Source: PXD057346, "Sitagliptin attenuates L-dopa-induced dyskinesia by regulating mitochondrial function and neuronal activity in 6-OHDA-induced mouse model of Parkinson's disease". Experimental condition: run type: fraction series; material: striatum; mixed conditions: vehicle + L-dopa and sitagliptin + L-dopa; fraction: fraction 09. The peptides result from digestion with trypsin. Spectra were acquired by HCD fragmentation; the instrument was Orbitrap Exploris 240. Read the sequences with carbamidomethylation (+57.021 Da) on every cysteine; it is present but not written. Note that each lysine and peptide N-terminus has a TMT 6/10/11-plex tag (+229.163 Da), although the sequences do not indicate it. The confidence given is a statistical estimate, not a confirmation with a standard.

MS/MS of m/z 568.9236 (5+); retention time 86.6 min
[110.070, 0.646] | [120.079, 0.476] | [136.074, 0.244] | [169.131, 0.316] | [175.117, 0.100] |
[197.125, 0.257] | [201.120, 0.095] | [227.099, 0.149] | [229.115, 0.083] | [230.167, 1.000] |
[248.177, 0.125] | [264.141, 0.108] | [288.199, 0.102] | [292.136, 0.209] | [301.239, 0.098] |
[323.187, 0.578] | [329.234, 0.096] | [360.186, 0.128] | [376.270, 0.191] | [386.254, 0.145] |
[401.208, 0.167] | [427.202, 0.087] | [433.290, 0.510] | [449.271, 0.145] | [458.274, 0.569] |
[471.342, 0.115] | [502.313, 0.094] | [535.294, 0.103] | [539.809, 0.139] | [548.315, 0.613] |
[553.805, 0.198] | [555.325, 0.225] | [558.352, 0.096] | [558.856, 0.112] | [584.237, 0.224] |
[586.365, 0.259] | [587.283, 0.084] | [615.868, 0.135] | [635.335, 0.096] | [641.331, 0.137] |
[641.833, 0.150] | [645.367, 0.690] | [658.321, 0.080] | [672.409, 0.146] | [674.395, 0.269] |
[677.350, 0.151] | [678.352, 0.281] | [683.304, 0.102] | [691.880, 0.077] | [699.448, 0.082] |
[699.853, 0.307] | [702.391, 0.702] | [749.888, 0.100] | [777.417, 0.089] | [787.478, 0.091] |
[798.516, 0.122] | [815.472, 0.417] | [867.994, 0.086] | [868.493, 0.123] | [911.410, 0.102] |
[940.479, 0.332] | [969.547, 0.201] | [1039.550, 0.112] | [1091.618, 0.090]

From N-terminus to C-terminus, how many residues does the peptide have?
The peptide is 19 residues long.

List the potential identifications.
VEPFLPGHYEVLDLKPN[Deamidated]GK [0.99]

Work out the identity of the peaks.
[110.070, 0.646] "immonium H" | [120.079, 0.476] "immonium F" | [136.074, 0.244] "immonium Y" | [169.131, 0.316] "none" | [175.117, 0.100] "none" |
[197.125, 0.257] "none" | [201.120, 0.095] "int EV-CO" | [227.099, 0.149] "int EP" | [229.115, 0.083] "int EV" | [230.167, 1.000] "tag ion" |
[248.177, 0.125] "none" | [264.141, 0.108] "none" | [288.199, 0.102] "none" | [292.136, 0.209] "int PGH" | [301.239, 0.098] "a1" |
[323.187, 0.578] "y4++" | [329.234, 0.096] "b1" | [360.186, 0.128] "none" | [376.270, 0.191] "y1" | [386.254, 0.145] "none" |
[401.208, 0.167] "none" | [427.202, 0.087] "none" | [433.290, 0.510] "y2" | [449.271, 0.145] "none" | [458.274, 0.569] "b2" |
[471.342, 0.115] "int LK" | [502.313, 0.094] "none" | [535.294, 0.103] "none" | [539.809, 0.139] "none" | [548.315, 0.613] "y3" |
[553.805, 0.198] "b8++" | [555.325, 0.225] "b3" | [558.352, 0.096] "y6++" | [558.856, 0.112] "y6++ M+1" | [584.237, 0.224] "int PGHYE" |
[586.365, 0.259] "int DLK" | [587.283, 0.084] "none" | [615.868, 0.135] "y7++" | [635.335, 0.096] "b9++" | [641.331, 0.137] "none" |
[641.833, 0.150] "none" | [645.367, 0.690] "y4" | [658.321, 0.080] "none" | [672.409, 0.146] "y8++" | [674.395, 0.269] "a4" |
[677.350, 0.151] "none" | [678.352, 0.281] "none" | [683.304, 0.102] "int PGHYEV" | [691.880, 0.077] "none" | [699.448, 0.082] "int LDLK" |
[699.853, 0.307] "b10++" | [702.391, 0.702] "b4" | [749.888, 0.100] "none" | [777.417, 0.089] "none" | [787.478, 0.091] "a5" |
[798.516, 0.122] "none" | [815.472, 0.417] "b5" | [867.994, 0.086] "y11++" | [868.493, 0.123] "y11++ M+1" | [911.410, 0.102] "none" |
[940.479, 0.332] "none" | [969.547, 0.201] "b7" | [1039.550, 0.112] "none" | [1091.618, 0.090] "none"